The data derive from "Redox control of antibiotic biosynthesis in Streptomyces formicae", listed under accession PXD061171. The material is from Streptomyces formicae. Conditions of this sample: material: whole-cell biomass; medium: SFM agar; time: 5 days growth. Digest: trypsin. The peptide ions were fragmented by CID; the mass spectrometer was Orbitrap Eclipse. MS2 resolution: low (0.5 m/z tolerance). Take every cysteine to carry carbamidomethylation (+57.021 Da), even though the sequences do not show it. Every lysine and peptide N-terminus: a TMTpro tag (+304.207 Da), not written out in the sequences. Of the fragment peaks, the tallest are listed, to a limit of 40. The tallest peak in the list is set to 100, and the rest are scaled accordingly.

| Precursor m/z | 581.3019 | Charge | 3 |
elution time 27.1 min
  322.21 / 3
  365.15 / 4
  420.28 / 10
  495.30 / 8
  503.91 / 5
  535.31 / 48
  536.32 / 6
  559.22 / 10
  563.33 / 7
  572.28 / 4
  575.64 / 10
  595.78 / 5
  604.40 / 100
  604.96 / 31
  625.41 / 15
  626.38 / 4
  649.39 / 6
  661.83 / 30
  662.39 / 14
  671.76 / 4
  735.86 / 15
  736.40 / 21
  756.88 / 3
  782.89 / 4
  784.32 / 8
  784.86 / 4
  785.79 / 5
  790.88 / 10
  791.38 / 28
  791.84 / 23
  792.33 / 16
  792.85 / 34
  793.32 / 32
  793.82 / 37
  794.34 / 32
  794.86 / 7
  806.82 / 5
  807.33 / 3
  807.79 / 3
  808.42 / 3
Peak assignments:
420.28 → b1
503.91 → y8²⁺
535.31 → b2
536.32 → b2 13C
559.22 → b7²⁺
575.64 → prec-H2O³⁺
604.40 → y10²⁺
625.41 → y5
626.38 → y5 13C
649.39 → b3
661.83 → y11²⁺
735.86 → b10²⁺
736.40 → b4
784.32 → b11²⁺
Peptide call: DDNSPQRPQQPR (99%)
PTMs: only the fixed ones
Formula: C65[13C]7H117N23[15N]2O25
Mass error: +0.6 ppm
Intensity explained: 46%
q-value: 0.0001
Taxon: Streptomyces formicae
Precursor neutral mass: 1740.884 Da